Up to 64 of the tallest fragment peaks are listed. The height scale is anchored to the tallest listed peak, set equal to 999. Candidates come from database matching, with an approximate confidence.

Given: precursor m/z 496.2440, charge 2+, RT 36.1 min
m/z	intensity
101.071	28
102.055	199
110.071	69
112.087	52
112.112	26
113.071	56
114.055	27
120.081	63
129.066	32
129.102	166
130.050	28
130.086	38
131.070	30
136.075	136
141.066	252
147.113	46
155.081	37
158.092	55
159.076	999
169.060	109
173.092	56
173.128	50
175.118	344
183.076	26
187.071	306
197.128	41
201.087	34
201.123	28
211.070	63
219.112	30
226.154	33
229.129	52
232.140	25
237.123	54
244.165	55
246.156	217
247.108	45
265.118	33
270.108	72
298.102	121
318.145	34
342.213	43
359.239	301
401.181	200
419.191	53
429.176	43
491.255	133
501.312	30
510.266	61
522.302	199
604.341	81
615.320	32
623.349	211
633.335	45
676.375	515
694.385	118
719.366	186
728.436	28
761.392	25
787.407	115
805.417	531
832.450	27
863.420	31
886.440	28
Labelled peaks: 159.076: a2, 805.417: y7, 676.375: y6-18, 175.118: y1, 187.071: b2, 359.239: y3, 246.156: y2, 623.349: y5, 522.302: y4, 136.075: imm(Y), 298.102: b3, 694.385: y6, 787.407: y7-18, 169.060: b2-18, 270.108: a3, 173.092: internal AT, 158.092: y1-17, 237.123: internal TY-28, 229.129: y2-17, 112.087: imm(R-17), 247.108: internal TY-18, 342.213: y3-17, 155.081: internal AE[-18.0106]-28, 265.118: internal TY, 183.076: internal AE[-18.0106]
Peptide call: DAE[-18.0106]ATYLAR, highly likely
Modifications: dehydration on E3; Calculated mass: 990.4771 Da; Precursor error: -3.6 ppm; Explained intensity: 66%; Organism: Mus musculus; Residues the ladder does not order: D1-A2

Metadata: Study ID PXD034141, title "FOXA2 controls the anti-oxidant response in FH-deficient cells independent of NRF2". organism=Mus musculus. The sample: strain: Fh1fl/fl cell line; material: cells; genotype: wild type (Fh1 floxed); time: 48 hours culture; extract: RIME immunoprecipitation, on-bead tryptic digest. Digestion was done with trypsin. The peptide ions were fragmented by HCD; the mass spectrometer was Q Exactive HF.